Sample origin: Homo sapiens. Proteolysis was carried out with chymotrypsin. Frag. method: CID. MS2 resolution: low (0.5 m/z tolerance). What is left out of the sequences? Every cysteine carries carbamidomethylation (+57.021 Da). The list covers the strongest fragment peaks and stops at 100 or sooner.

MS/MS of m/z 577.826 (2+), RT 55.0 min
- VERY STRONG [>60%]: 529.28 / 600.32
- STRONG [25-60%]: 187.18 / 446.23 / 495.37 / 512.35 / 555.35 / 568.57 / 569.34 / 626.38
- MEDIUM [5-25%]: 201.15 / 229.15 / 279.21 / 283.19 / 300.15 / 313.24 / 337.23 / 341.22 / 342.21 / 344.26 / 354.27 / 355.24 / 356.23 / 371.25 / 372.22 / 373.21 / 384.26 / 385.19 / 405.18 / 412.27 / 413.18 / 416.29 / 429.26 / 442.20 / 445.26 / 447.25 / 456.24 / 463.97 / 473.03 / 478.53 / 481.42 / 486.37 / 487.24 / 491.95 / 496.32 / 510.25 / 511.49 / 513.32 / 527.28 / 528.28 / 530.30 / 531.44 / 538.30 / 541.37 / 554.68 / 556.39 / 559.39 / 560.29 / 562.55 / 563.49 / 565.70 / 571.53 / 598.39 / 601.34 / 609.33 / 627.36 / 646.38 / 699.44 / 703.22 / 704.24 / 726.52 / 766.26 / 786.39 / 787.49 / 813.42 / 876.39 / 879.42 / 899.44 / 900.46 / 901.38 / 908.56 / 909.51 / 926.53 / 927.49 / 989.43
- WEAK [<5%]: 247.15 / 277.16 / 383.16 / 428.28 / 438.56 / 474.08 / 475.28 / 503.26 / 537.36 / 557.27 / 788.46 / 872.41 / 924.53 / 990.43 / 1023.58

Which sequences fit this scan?
VEINVAPGKDL
ID confidence: 99%

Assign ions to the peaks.
201.15: a2 | 229.15: b2 | 247.15: y2 | 342.21: b3 | 428.28: a4 | 456.24: b4 | 463.97: y9²⁺ | 512.35: b10²⁺ | 527.28: a5 | 529.28: y5 | 530.30: y5 isotope | 537.36: b5-H2O | 538.30: b5-NH3 | 555.35: b5 | 556.39: b5 isotope | 568.57: parent-H2O²⁺ | 598.39: a6 | 600.32: y6 | 601.34: y6 isotope | 609.33: b6-NH3 | 626.38: b6 | 627.36: b6 isotope | 699.44: y7 | 813.42: y8 | 908.56: b9 | 926.53: y9 | 927.49: y9 isotope | 1023.58: b10

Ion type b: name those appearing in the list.
b2, b3, b4, b5, b6, b9 and b10.

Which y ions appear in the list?
y2, y5, y6, y7, y8 and y9.

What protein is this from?
Keratin, type I cytoskeletal 9 (KRT9, P35527), residues 309 to 319.

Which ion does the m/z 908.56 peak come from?
That peak, m/z 908.56, is b9: the first 9 residues (VEINVAPGK), charge 1+.